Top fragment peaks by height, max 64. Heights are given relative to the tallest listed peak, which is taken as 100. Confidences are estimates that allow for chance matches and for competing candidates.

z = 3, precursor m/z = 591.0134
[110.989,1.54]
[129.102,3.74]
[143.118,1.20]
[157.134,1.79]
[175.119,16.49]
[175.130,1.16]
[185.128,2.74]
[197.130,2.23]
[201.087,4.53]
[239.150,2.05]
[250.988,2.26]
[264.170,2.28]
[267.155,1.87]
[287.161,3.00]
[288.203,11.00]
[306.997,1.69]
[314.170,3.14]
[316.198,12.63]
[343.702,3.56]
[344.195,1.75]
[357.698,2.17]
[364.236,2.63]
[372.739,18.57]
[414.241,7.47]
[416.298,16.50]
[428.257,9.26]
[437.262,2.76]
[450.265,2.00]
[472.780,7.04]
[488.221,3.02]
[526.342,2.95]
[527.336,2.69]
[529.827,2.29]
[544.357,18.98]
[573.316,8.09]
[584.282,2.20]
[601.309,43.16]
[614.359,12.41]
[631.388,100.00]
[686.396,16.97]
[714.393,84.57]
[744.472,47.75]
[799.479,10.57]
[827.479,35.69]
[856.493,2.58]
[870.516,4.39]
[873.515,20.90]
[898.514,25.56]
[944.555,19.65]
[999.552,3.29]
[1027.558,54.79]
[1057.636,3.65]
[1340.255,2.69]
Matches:
1) [-17.0265]-QYRGIILAEISQKLR (prob. 0.99)
Calculated mass: 1770.0152 Da | Mass error: +1.8 ppm | Intensity explained: 94% | Protein match: UPF0193 protein EVG1 (C22orf23, Q9BZE7) | Organism: Homo sapiens | Measured neutral mass: 1770.018 Da | Order taken from the database: Q1-G4
Fragment annotation: 157.134 (internal LA-CO), 175.119 (y1+), 185.128 (internal LA), 201.087 (internal AE), 264.170 (y4-NH3++), 288.203 (y2+), 314.170 (internal LAE), 316.198 (y5++), 344.195 (internal SQK), 357.698 (b6++), 372.739 (y6++), 414.241 (b7++), 416.298 (y3+), 428.257 (y7-H2O++), 437.262 (y7++), 472.780 (y8++), 488.221 (b4+), 526.342 (y4-H2O+), 544.357 (y4+), 573.316 (a5+), 584.282 (b5-NH3+), 601.309 (b5+), 614.359 (y5-NH3+), 631.388 (y5+), 686.396 (a6+), 714.393 (b6+), 744.472 (y6+), 799.479 (a7+), 827.479 (b7+), 856.493 (y7-NH3+), 870.516 (a8+), 873.515 (y7+), 898.514 (b8+), 944.555 (y8+), 1027.558 (b9+), 1057.636 (y9+)

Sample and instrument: The sample derives from Homo sapiens. Digestion enzyme: trypsin. The method of fragmentation was HCD.